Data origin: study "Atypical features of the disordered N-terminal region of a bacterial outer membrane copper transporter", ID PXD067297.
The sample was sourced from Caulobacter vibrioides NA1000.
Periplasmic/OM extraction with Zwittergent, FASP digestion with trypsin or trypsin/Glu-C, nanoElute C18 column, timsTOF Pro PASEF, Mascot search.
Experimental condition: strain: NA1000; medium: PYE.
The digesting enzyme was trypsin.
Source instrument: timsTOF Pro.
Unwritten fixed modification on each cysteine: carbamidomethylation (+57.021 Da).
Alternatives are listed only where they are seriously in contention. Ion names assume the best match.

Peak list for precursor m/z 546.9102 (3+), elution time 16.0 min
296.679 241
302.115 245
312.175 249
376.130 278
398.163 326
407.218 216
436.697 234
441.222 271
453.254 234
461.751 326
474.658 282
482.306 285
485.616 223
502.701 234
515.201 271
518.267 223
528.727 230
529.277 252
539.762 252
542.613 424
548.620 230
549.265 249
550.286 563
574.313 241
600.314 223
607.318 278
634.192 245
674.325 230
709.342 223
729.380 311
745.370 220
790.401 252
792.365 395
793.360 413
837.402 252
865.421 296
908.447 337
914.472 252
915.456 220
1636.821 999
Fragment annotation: 312.18 is y2 | 792.37 is y6 | 398.16 is b4-H2O
Best hit: GEQTTAAGMYSETHR
Probability: 0.60
Competing matches: something unlisted, probability 0.40
Measured neutral mass: 1637.709 Da